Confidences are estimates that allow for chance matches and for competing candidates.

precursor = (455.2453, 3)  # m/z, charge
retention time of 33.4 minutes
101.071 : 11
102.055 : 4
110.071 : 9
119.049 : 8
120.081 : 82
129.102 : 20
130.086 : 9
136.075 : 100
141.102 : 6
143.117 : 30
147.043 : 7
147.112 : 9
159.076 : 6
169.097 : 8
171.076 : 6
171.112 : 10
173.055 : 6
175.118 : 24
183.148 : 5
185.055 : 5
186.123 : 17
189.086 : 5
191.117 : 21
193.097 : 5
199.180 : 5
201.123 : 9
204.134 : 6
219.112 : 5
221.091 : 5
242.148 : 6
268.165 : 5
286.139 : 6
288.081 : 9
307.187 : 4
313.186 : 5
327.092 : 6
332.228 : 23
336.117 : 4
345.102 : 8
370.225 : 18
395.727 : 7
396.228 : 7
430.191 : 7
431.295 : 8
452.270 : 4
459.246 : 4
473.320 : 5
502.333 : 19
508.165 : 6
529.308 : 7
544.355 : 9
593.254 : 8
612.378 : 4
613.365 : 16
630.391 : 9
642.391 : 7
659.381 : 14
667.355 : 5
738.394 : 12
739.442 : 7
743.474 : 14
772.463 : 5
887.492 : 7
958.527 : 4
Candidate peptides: {"YGDDGILQAVK[+57.0215]K": "favoured"}
Precursor neutral mass: 1362.714 Da
Peak annotations:
101.071 : 11 <imm Q>
102.055 : 4 <none>
110.071 : 9 <none>
119.049 : 8 <none>
120.081 : 82 <none>
129.102 : 20 <y1-18>
130.086 : 9 <y1-17>
136.075 : 100 <imm Y>
141.102 : 6 <none>
143.117 : 30 <none>
147.043 : 7 <none>
147.112 : 9 <y1>
159.076 : 6 <none>
169.097 : 8 <none>
171.076 : 6 <none>
171.112 : 10 <none>
173.055 : 6 <none>
175.118 : 24 <none>
183.148 : 5 <none>
185.055 : 5 <none>
186.123 : 17 <none>
189.086 : 5 <none>
191.117 : 21 <none>
193.097 : 5 <a2>
199.180 : 5 <none>
201.123 : 9 <none>
204.134 : 6 <none>
219.112 : 5 <none>
221.091 : 5 <b2>
242.148 : 6 <none>
268.165 : 5 <none>
286.139 : 6 <int. DGI>
288.081 : 9 <int. GDD>
307.187 : 4 <y5-17^2+>
313.186 : 5 <int. LQA>
327.092 : 6 <none>
332.228 : 23 <y2>
336.117 : 4 <b3>
345.102 : 8 <int. GDDG>
370.225 : 18 <none>
395.727 : 7 <none>
396.228 : 7 <none>
430.191 : 7 <none>
431.295 : 8 <y3>
452.270 : 4 <none>
459.246 : 4 <none>
473.320 : 5 <none>
502.333 : 19 <y4>
508.165 : 6 <b5>
529.308 : 7 <none>
544.355 : 9 <none>
593.254 : 8 <none>
612.378 : 4 <none>
613.365 : 16 <y5-17>
630.391 : 9 <y5>
642.391 : 7 <none>
659.381 : 14 <none>
667.355 : 5 <none>
738.394 : 12 <none>
739.442 : 7 <none>
743.474 : 14 <y6>
772.463 : 5 <none>
887.492 : 7 <none>
958.527 : 4 <none>

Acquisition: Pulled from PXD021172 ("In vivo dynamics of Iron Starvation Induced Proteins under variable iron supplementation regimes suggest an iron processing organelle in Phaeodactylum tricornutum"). Sample from Phaeodactylum tricornutum. Experimental condition: material: cells. The proteins had been digested by trypsin. The instrument used was Q Exactive Plus.